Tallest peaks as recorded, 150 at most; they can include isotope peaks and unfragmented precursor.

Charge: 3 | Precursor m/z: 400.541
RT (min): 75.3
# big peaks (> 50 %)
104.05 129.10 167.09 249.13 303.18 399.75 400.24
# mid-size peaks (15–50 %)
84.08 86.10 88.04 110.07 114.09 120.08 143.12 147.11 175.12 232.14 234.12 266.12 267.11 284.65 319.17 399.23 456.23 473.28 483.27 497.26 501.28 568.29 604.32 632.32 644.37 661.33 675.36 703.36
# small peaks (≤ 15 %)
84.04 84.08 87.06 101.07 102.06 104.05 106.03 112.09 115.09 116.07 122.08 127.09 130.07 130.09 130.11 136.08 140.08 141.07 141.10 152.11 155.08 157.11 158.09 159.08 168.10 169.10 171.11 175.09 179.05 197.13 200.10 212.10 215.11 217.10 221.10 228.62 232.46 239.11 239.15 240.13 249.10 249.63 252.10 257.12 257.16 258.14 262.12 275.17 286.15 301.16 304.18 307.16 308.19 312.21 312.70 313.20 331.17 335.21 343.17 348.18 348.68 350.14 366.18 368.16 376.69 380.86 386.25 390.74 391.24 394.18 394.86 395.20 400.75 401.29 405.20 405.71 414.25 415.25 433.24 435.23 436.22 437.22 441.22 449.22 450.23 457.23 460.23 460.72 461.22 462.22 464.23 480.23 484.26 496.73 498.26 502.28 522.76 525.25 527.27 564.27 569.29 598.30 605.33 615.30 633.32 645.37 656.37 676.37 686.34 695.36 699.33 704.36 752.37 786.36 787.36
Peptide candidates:
* RGSISMAH(+57.02)AGR (uncertain)
* RGSLSMAH(+57.02)AGR (uncertain)
Ion assignments for the leading candidate: 86.10 immonium L/I, 104.05 immonium M, 110.07 immonium H, 112.09 immonium R-NH3, 157.11 y1-H2O, 158.09 y1-NH3, 175.12 y1, 215.11 y2-NH3, 232.14 y2, 240.13 internal-GSI-H2O, 249.13 y4²⁺, 249.63 y4²⁺ isotope, 258.14 internal-GSI, 284.65 y5²⁺, 286.15 y3-NH3, 301.16 b3, 303.18 y3, 304.18 y3 isotope, 386.25 a4, 394.86 p-NH3³⁺, 395.20 p-NH3³⁺ isotope, 414.25 b4, 415.25 b4 isotope, 449.22 b8²⁺, 473.28 a5, 480.23 y4-NH3, 483.27 b5-H2O, 497.26 y4, 498.26 y4 isotope, 501.28 b5, 502.28 b5 isotope, 568.29 y5, 569.29 y5 isotope, 604.32 a6, 605.33 a6 isotope, 632.32 b6, 633.32 b6 isotope, 675.36 a7, 676.37 a7 isotope, 699.33 y6, 703.36 b7, 704.36 b7 isotope

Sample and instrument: Recorded for this sample: organism: Helicobacter pylori. Enzyme used for proteolysis: trypsin.